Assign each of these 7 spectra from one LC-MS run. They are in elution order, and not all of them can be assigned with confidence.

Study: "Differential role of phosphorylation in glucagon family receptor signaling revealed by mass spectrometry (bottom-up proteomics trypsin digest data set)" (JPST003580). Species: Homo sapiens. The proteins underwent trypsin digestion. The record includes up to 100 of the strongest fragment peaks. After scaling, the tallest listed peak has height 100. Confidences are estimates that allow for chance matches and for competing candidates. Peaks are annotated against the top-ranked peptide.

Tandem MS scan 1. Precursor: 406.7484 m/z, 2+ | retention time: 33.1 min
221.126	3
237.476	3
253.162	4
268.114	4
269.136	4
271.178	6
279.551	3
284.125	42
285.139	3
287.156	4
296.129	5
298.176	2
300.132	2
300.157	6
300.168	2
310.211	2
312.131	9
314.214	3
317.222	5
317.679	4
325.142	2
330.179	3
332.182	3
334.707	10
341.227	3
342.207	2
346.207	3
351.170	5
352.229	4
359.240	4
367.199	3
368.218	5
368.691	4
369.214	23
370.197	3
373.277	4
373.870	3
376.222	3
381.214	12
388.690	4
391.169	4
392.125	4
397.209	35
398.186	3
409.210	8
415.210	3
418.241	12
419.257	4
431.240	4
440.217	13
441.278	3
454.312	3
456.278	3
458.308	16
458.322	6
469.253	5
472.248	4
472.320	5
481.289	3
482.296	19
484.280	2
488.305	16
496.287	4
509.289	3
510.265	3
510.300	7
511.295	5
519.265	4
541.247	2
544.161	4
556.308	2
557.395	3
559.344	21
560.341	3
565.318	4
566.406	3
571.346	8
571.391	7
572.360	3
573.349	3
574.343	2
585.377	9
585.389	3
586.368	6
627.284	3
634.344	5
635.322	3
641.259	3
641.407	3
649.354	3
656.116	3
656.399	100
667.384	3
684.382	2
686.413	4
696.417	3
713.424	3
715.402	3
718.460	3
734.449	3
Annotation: no ion series assigned
Putative peptide: unidentified

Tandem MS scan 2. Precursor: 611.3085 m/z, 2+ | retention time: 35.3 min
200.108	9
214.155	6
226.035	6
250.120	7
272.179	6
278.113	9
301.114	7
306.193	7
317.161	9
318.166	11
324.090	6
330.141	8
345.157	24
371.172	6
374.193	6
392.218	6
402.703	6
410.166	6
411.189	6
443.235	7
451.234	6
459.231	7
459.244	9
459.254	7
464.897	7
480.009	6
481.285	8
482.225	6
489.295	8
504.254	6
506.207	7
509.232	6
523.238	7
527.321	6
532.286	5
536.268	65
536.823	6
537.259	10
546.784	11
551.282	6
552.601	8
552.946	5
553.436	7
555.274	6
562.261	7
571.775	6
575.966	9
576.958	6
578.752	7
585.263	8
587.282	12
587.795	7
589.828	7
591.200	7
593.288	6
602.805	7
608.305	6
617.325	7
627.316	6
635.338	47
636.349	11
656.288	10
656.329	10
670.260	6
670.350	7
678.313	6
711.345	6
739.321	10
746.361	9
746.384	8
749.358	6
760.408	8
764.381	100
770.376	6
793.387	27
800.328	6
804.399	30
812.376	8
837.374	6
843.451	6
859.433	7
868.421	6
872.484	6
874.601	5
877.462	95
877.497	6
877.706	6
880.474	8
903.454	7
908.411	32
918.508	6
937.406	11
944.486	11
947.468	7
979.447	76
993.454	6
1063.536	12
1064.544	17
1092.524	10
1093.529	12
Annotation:
- 317.161: a2+
- 345.157: b2+
- 392.218: y4+
- 536.268: y6+
- 587.282: b4+
- 602.805: prec-NH3++
- 617.325: y7-H2O+
- 635.338: y7+
- 746.361: y8-H2O+
- 764.381: y8+
- 877.462: y9+
- 1063.536: y10+
Putative peptide: (cam)-TWIEVSGSSAK
Estimated confidence: 80%

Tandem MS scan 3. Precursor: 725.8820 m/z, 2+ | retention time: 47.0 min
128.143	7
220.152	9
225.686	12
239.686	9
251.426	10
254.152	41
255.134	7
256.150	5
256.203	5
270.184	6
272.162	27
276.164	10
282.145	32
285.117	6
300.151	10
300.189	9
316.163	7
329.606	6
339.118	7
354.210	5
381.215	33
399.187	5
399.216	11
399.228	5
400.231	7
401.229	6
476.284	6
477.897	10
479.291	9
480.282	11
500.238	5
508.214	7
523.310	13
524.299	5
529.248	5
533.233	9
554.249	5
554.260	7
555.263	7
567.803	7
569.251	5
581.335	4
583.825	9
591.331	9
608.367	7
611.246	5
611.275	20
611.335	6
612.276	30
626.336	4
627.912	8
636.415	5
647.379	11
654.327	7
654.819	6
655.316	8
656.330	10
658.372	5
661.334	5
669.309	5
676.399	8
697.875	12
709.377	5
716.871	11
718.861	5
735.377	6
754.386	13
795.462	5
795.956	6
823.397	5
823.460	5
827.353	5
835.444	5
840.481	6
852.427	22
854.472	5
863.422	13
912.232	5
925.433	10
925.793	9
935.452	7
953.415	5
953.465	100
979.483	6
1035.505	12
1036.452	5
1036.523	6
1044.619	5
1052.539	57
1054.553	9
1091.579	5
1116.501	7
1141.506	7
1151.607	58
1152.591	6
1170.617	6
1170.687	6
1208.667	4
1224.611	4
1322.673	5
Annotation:
- 272.162: a2+
- 276.164: y2+
- 282.145: b2-H2O+
- 300.151: b2+
- 300.189: internal-VVT
- 381.215: b3-H2O+
- 399.228: b3+
- 480.282: b4-H2O+
- 554.260: y4+
- 567.803: y10-NH3++
- 581.335: b5-H2O+
- 611.275: y5+
- 709.377: b6-H2O+
- 716.871: prec-H2O++
- 823.460: b7-NH3+
- 840.481: b7+
- 852.427: y7+
- 935.452: y8-H2O+
- 953.465: y8+
- 1035.505: y9-NH3+
- 1052.539: y9+
- 1151.607: y10+
Putative peptide: E(cam)LVVTQLGYDTR
Estimated confidence: 25%
Competing matches: (cam)-ELVVTQLGYDTR (20%)

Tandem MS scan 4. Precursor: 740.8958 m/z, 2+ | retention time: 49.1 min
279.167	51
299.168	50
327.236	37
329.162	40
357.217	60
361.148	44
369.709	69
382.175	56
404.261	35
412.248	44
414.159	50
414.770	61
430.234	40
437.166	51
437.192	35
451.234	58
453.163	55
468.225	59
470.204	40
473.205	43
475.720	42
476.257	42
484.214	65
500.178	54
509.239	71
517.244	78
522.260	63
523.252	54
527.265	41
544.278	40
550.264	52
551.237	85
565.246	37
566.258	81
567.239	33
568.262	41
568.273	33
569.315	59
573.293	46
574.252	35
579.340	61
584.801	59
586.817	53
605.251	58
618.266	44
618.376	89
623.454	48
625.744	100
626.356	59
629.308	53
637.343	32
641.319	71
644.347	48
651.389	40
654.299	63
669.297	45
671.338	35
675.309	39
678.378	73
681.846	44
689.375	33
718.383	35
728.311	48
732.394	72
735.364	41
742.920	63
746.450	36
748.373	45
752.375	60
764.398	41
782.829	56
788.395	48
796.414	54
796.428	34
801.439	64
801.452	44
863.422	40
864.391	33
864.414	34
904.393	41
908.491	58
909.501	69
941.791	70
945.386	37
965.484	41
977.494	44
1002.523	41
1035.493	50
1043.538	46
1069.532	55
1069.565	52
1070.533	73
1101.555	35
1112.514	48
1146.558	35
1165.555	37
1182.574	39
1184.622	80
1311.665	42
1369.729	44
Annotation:
- 299.168: b2+
- 412.248: b3+
- 618.376: y6+
- 732.394: prec-NH3++
- 746.450: y7+
- 863.422: b6+
- 909.501: y8+
- 1069.532: y9+
- 1070.533: y9+ M+1
Putative peptide: (cam)-LQLC(cam)YQLTTVGK
Estimated confidence: 40%

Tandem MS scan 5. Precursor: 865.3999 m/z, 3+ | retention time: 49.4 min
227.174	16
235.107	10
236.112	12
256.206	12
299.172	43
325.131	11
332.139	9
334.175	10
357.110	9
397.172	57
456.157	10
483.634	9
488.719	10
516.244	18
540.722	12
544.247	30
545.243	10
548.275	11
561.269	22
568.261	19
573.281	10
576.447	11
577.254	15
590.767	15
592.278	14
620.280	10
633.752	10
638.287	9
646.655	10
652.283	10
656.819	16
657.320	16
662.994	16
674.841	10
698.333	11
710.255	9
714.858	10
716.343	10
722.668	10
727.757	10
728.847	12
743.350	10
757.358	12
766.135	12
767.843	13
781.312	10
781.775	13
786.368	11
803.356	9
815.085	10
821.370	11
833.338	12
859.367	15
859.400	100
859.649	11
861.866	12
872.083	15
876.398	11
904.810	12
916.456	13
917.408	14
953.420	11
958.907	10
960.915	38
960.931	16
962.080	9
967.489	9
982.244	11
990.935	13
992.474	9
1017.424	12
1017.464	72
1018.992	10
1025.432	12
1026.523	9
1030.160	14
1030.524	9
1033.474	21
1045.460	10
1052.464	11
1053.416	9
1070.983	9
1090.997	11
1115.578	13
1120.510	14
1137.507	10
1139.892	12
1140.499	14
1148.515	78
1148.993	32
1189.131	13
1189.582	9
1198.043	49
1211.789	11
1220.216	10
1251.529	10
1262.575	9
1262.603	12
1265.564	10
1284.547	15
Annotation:
- 299.172: b3+
- 397.172: b4-NH3+
- 544.247: b5-NH3+
- 561.269: b5+
- 590.767: b11-H2O++
- 657.320: b6-NH3+
- 728.847: b13-H2O++
- 833.338: y6+
- 859.400: prec-H2O+++
- 917.408: y15++
- 960.915: y16++
- 1017.464: y17++
- 1033.474: y8+
- 1045.460: b19-NH3++
- 1090.997: y18++
- 1120.510: y9+
- 1148.515: y19++
- 1198.043: y20++
- 1265.564: y10-H2O+
Putative peptide: QAVDFLSNEGHIYSTVDDDH(cam)FK
Estimated confidence: 25%
Competing matches: QAVDFLSNEGHIYSTVD(cam)DDHFK (5%); QAVDFLSNEGHIYSTVDD(cam)DHFK (5%); QAVDFLSNEGHIYSTVDDD(cam)HFK (5%)

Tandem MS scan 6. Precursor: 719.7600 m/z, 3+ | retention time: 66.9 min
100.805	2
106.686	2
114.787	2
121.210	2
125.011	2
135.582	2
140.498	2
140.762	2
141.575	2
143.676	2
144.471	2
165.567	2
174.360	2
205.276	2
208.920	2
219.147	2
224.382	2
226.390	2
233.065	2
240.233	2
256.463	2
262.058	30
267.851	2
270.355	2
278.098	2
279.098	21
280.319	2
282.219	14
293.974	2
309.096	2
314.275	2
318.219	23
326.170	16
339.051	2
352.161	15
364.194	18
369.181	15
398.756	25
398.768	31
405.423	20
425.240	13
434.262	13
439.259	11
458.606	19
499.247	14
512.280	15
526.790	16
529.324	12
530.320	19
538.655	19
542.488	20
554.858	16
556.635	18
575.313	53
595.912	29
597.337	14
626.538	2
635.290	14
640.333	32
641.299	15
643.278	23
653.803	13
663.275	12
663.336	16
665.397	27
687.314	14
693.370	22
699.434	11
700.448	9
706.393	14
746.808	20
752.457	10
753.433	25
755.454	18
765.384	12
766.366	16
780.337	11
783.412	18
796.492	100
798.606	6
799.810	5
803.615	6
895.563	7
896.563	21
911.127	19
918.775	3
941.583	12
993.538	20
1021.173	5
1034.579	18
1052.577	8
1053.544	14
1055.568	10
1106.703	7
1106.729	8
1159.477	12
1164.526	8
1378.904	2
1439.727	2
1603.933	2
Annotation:
- 398.756: y7++
- 512.280: b4+
- 640.333: b5+
- 699.434: y6+
- 753.433: b6+
- 796.492: y7+
- 895.563: y8+
- 1034.579: b9-H2O+
- 1052.577: b9+
Putative peptide: (cam)-LVNQQLLADPLVPPQLTIK
Estimated confidence: 40%

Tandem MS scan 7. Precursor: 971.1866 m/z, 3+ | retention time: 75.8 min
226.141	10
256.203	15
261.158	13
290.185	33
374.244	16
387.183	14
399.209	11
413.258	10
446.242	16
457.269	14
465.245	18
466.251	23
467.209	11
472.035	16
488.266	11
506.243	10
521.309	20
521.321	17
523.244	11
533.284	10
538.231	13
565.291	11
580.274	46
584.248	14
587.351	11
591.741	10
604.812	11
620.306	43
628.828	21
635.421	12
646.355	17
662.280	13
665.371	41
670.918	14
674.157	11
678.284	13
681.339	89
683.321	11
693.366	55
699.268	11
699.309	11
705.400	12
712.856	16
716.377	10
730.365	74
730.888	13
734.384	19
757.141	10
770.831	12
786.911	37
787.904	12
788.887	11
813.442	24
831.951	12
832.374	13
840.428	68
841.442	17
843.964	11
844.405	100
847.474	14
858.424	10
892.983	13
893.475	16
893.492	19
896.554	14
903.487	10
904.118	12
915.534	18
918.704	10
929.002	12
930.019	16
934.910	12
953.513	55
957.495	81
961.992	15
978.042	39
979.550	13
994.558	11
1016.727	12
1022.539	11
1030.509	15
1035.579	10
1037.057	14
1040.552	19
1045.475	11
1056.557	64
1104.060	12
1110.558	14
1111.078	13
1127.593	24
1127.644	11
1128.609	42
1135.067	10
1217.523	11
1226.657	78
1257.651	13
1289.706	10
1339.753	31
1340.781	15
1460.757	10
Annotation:
- 261.158: y2+
- 290.185: a2+
- 374.244: y3+
- 446.242: internal-FQGL
- 465.245: b3+
- 521.309: y4+
- 580.274: b4+
- 665.371: a5+
- 681.339: y5+
- 693.366: b5+
- 840.428: b6+
- 844.405: y6+
- 892.983: y15++
- 893.492: y15++ M+1
- 953.513: b7+
- 957.495: y7+
- 1022.539: b8-H2O+
- 1040.552: b8+
- 1056.557: y8+
- 1110.558: y9-NH3+
- 1127.593: b9+
- 1226.657: y10+
- 1339.753: y11+
Putative peptide: (cam)-LFFDLFLSSFQGLLVAVLYC(cam)FLNK
Estimated confidence: 70%